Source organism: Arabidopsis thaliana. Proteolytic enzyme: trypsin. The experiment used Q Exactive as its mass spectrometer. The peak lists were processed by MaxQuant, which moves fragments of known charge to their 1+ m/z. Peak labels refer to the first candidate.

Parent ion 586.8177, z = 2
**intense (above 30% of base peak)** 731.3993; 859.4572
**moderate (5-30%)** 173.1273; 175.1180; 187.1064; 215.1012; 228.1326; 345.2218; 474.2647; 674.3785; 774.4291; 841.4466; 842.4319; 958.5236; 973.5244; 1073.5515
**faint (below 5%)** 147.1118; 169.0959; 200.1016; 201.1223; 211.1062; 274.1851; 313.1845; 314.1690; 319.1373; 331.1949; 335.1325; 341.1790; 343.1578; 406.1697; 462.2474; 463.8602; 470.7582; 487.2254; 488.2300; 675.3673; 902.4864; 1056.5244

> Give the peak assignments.
y(1) at 175.1180; y(2) at 274.1851; y(3) at 345.2218; y(4) at 474.2647; y(6) at 674.3785; y(7) at 731.3993; y(8) at 859.4572; y(9) at 958.5236; y(10) at 1073.5515; b(2) at 215.1012; b(3) at 314.1690; y(8)-H2O at 841.4466; y(8)-NH3 at 842.4319; y(9)-H2O(2+) at 470.7582; y(10)-NH3 at 1056.5244; a(2) at 187.1064; internal-SI-CO at 173.1273; internal-SI at 201.1223; internal-VQ at 228.1326; internal-DVQ at 343.1578

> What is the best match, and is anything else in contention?
VDVQGSIEAVR
Estimated confidence: 99%
Other contenders: n/a

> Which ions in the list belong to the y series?
y1, y2, y3, y4, y6, y7, y8, y9 and y10.

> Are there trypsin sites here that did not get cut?
Zero missed sites.

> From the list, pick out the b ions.
b2 and b3.